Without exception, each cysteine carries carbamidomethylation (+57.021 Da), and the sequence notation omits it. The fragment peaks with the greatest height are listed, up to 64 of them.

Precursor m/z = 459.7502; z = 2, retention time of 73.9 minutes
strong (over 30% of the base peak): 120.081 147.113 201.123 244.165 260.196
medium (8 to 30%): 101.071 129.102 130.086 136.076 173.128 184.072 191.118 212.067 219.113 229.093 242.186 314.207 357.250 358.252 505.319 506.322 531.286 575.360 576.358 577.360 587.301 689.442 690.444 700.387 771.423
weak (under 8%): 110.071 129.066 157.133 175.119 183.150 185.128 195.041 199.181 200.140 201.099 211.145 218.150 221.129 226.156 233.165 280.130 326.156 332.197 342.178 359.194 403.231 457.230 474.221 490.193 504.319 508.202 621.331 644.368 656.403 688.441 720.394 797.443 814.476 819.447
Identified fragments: 147.113 is y1 +K, 244.165 is y2 +P, 359.194 is y3 +D, 474.221 is y4 +D, 587.301 is y5 +I, 700.387 is y6 +L, 771.423 is y7 +A, 219.113 is b2 +FA, 332.197 is b3 +L, 129.102 is y1-H2O, 130.086 is y1-NH3, 226.156 is y2-H2O, 191.118 is a2, 457.230 is LIDD internal, 120.081 is immonium F
Top hit: FALIDDPK (high)
Mods: none | Chemical formula: C43H67N9O13 | Calculated monoisotopic mass: 917.4858 Da | Intensity explained: 41% | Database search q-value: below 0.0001 | Neutral mass: 917.486 Da | Residues the ladder does not order: none
Probably mixed in: NNIAFPLK [z=2] - 229.093 is b2, 260.196 is y2, 342.178 is b3, 357.250 is y3, 504.319 is y4, 688.441 is y6

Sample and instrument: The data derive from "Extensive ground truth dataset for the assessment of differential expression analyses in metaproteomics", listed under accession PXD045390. Digestion was done with trypsin. Spectra were acquired by HCD fragmentation; the instrument was Orbitrap Exploris 480.